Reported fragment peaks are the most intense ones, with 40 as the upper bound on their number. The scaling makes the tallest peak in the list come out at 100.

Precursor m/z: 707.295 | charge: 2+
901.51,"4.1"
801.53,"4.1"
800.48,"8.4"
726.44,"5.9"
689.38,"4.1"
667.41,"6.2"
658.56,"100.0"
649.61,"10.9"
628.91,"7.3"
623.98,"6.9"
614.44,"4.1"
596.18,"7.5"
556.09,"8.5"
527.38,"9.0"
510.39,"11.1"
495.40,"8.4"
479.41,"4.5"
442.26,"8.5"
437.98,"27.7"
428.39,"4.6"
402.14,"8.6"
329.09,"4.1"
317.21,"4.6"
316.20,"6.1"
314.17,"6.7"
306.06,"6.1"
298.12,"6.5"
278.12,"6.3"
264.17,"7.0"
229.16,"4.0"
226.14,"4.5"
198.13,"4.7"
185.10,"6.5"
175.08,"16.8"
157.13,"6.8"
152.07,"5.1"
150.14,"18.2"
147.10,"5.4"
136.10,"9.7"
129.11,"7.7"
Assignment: S[Phospho]QEDMSEPVRR
Reliability: 99%
Molecular formula: C52H89N18O24PS; Theoretical neutral mass: 1412.5755 Da; Bonds covered: 5 of 10; Protein: CLIP-associating protein 2 (Clasp2, Q8BRT1); Protein positions: 947-957; Precursor neutral mass: 1412.575 Da; Stretches of unproven order: Q2-E3, M5-E7, P8-R10
Annotated peaks:
901.51,"4.1" ?
801.53,"4.1" ?
800.48,"8.4" ?
726.44,"5.9" y6-17
689.38,"4.1" ?
667.41,"6.2" ?
658.56,"100.0" p-98^2
649.61,"10.9" ?
628.91,"7.3" ?
623.98,"6.9" y10^2
614.44,"4.1" ?
596.18,"7.5" ?
556.09,"8.5" ?
527.38,"9.0" y4
510.39,"11.1" y4-17
495.40,"8.4" y8^2
479.41,"4.5" ?
442.26,"8.5" b4-98
437.98,"27.7" y7^2
428.39,"4.6" ?
402.14,"8.6" ?
329.09,"4.1" ?
317.21,"4.6" ?
316.20,"6.1" ?
314.17,"6.7" y2-17
306.06,"6.1" ?
298.12,"6.5" ?
278.12,"6.3" b2-18
264.17,"7.0" ?
229.16,"4.0" ?
226.14,"4.5" ?
198.13,"4.7" b2-98
185.10,"6.5" ?
175.08,"16.8" y1
157.13,"6.8" y1-18
152.07,"5.1" ?
150.14,"18.2" ?
147.10,"5.4" ?
136.10,"9.7" ?
129.11,"7.7" ?

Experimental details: The biological material was derived from Mus musculus. The mass spectrometer used for acquisition was Orbitrap Fusion Lumos. The fragment scans are low resolution (about ±0.5 m/z).